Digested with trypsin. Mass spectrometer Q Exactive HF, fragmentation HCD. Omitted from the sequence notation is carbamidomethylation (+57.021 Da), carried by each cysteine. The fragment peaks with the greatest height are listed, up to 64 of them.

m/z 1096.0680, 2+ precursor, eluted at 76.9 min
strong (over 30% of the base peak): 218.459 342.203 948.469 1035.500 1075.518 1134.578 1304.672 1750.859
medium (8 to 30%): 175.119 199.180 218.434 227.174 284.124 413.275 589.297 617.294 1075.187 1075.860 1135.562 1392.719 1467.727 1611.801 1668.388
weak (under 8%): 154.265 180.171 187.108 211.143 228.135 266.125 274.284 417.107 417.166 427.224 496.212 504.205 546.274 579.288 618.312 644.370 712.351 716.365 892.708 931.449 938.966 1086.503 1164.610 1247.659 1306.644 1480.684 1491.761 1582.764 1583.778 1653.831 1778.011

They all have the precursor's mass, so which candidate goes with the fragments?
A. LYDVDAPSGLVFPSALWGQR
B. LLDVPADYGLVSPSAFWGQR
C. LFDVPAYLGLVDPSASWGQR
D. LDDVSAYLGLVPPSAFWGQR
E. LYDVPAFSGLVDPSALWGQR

Best fit: B
Matched ions (b and y): 2 for A, 12 for B, 2 for C, 3 for D and 2 for E.

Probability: 99%
Fragment ions: y1 at 175.119, y4 at 546.274, y8 at 948.469, y9 at 1035.500, y10 at 1134.578, y11 at 1247.659, y12 at 1304.672, y13 at 1467.727, y14 at 1582.764, y16 at 1750.859, b2 at 227.174, b3 at 342.203, y8-NH3 at 931.449, a2 at 199.180, int VS at 187.108, int PAD at 284.124, int PADYGL at 617.294, y14 13C at 1583.778